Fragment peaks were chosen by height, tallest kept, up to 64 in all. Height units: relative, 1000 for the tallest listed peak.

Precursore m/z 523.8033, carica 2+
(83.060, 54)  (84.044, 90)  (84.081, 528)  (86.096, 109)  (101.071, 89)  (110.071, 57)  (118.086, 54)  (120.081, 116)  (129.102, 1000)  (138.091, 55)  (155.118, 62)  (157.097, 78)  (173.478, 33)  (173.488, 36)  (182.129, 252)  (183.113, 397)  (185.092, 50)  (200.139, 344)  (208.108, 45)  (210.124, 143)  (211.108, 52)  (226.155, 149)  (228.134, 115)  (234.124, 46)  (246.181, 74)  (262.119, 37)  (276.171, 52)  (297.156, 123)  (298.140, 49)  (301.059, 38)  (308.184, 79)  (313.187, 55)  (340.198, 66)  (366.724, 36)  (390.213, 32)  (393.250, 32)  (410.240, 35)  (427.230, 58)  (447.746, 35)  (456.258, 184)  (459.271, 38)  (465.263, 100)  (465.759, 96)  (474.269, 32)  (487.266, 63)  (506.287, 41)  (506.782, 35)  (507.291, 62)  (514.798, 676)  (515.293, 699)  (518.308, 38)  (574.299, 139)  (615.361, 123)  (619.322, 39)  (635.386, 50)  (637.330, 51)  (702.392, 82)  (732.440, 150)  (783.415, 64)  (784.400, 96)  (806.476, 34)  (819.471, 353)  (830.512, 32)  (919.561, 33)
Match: QVSPKNFKV (confident)
Mods: none
Bonds covered: 7 of 8
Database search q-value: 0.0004
Source protein: Receptor-type tyrosine-protein phosphatase S (PTPRS, Q13332)
Measured neutral mass: 1045.592 Da
Order taken from the database: Q1-V2
Fragment assignments: 84.044 imm. Q-NH3; 84.081 imm. K-NH3; 101.071 a1; 118.086 y1; 120.081 imm. F; 157.097 int SP-CO; 185.092 int SP; 200.139 a2; 210.124 b2-H2O; 211.108 b2-NH3; 226.155 int PK; 228.134 b2; 234.124 int NF-CO; 246.181 y2; 262.119 int NF; 276.171 int FK; 297.156 b3-H2O; 298.140 b3-NH3; 313.187 int SPK; 340.198 int PKN; 366.724 y6++; 390.213 int KNF; 393.250 y3; 410.240 y7++; 427.230 int SPKN; 456.258 b8-H2O++; 465.263 b8++; 487.266 int PKNF; 507.291 y4; 514.798 parent-H2O++; 515.293 parent-NH3++; 518.308 int KNFK; 615.361 int PKNFK; 635.386 y5; 637.330 b6-NH3; 732.440 y6; 783.415 b7-H2O; 784.400 b7-NH3; 819.471 y7

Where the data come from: The analysed material came from Homo sapiens. Conditions of this sample: run type: fraction series; strain: SK-N-MC expressing HLA-A*02:01; material: cells; health: Ewing sarcoma; treatment: interferon gamma; dose: 100 IU/mL; time: 24 h; extract: HLA class I peptides (bb7.2 immunoprecipitation); fraction: 6. Protease treatment was omitted before the peptides were measured. Acquisition details: instrument Orbitrap Fusion, fragmentation HCD.